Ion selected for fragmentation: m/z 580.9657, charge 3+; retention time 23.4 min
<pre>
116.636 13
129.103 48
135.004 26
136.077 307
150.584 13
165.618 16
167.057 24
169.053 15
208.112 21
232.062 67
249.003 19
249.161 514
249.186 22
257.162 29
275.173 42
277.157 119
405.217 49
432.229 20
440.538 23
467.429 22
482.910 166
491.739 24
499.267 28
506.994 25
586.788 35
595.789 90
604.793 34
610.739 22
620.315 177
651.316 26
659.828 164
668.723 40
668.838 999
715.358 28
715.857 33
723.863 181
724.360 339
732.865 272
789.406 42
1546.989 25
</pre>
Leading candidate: YIQPPQRETESHQK, probability 0.90
Modified residues: none | Calculated mass: 1739.8591 Da | Matched intensity: 80% | Species: Homo sapiens | Measured neutral mass: 1739.875 Da | Stretches of unproven order: P5-E10, S11-H12, Q13-K14
Fragment annotation: 129.103 (y1-H2O); 136.077 (imm Y); 249.161 (a2); 257.162 (y2-H2O); 275.173 (y2); 277.157 (b2); 405.217 (b3); 499.267 (y4); 620.315 (y10++); 659.828 (y11-H2O++); 668.838 (y11++); 723.863 (y12-H2O++); 724.360 (y12-NH3++); 732.865 (y12++); 789.406 (y13++)

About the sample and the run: The sample under study is from Homo sapiens. Enzyme: trypsin. Ion dissociation was performed by HCD.